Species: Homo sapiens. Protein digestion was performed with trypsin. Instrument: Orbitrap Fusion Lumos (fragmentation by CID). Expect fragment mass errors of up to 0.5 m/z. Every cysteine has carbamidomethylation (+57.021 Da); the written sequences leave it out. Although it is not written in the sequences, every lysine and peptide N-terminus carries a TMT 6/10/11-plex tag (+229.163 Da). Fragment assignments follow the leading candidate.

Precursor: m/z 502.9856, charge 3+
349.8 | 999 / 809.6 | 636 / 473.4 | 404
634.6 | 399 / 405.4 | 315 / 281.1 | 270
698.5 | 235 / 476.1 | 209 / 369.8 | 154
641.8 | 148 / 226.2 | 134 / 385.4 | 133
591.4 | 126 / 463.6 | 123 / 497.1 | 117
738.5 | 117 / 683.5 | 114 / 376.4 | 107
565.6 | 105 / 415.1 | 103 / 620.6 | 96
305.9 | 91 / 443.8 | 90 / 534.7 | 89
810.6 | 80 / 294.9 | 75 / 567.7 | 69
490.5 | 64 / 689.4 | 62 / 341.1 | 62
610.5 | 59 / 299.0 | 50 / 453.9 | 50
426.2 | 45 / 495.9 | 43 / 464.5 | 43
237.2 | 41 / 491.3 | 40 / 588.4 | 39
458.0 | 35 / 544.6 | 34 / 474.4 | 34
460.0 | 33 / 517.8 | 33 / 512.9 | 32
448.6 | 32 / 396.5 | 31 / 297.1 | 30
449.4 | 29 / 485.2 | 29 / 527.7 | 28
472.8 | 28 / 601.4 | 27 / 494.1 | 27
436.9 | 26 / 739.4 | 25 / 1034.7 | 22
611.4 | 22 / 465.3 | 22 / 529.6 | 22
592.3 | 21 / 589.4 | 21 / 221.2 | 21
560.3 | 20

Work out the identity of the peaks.
376.4 is y1 +K | 473.4 is y2 +P | 237.2 is y2++ | 601.4 is y3 +Q | 698.5 is y4 +P | 349.8 is y4++ | 385.4 is y5++ +A | 449.4 is y6++ +Q | 591.4 is y9++ +AVL | 610.5 is b4 | 305.9 is b4++ | 738.5 is b5 +Q | 369.8 is b5++ | 809.6 is b6 +A | 405.4 is b6++ | 453.9 is b7++ +P | 1034.7 is b8 +Q | 474.4 is y2 isotope | 611.4 is b4 isotope | 739.4 is b5 isotope | 810.6 is b6 isotope

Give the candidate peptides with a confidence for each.
PAVLQAPQPK
Certainty: 99%

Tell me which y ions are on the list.
y1, y2, y3, y4, y5, y6 and y9.

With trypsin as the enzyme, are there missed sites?
No site was missed.